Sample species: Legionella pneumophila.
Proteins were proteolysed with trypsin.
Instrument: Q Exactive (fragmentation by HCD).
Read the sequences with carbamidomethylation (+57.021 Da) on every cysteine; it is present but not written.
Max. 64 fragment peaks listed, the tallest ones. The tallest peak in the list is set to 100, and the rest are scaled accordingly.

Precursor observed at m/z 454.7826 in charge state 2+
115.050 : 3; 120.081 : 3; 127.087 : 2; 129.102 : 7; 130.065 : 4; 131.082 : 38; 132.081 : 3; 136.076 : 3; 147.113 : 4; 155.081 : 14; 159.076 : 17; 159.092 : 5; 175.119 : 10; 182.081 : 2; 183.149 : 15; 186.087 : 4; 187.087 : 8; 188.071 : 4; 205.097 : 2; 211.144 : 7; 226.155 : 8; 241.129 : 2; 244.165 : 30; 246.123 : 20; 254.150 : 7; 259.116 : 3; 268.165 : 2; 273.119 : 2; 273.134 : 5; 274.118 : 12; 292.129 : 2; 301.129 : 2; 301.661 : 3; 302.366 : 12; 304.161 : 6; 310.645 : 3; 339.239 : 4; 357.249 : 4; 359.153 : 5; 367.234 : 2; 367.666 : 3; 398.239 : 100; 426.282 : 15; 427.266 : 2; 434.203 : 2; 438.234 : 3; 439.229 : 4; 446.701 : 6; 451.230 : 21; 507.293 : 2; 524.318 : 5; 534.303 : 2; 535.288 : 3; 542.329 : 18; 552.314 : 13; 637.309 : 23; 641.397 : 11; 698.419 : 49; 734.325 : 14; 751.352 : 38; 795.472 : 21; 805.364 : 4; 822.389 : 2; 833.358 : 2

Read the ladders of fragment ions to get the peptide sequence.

The neutral mass of the precursor (m/z 454.7826, 2+) is 907.551 Da.

y ladder (C-terminus first), start = water + proton (19.018):
y1 147.113: +128.095 = K
y2 244.165: +97.052 = P
y3 357.249: +113.084 = L/I
y5 542.329: +185.080 = a gap, perhaps A + N, or G + Q
y6 641.397: +99.068 = V
y7 698.419: +57.022 = G
y8 795.472: +97.053 = P
Subtract the last y ion from the whole peptide (MH+): 113.09 = L/I

b series (read from the N-terminus; start 1.007, a proton):
b2 211.144: +210.137 = a gap, perhaps L/I + P
b3 268.165: +57.021 = G
b4 367.234: +99.069 = V
b6 552.314: +185.080 = a gap, perhaps A + N, or G + Q
(MH+ - H2O) less the final b ion: 338.23 = a stretch that the mass alone does not identify

The steps fix LPGV(185.080 Da)LPK, where a mass stands for residues that they leave open. Any L could be I.

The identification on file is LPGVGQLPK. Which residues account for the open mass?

185.080 Da is GQ, whose residues add up to 185.080.
Total: 907.549 Da calculated, 907.551 Da from the precursor.

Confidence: 99%
Annotation: 127.087: PG-CO internal; 129.102: y1-H2O; 147.113: y1; 155.081: PG internal; 183.149: a2; 186.087: GQ internal; 211.144: b2; 226.155: y2-H2O; 244.165: y2; 254.150: PGV internal; 268.165: b3; 339.239: y3-H2O; 357.249: y3; 367.234: b4; 398.239: y8²⁺; 439.229: PGVGQ internal; 524.318: a6; 534.303: b6-H2O; 535.288: b6-NH3; 542.329: y5; 552.314: b6; 641.397: y6; 698.419: y7; 795.472: y8
Apparently also in the isolation window: SANWFER/2 at m/z 455.22, with 159.076: b2; 175.119: y1; 273.119: b3; 304.161: y2; 451.230: y3; 637.309: y4; 751.352: y5; 822.389: y6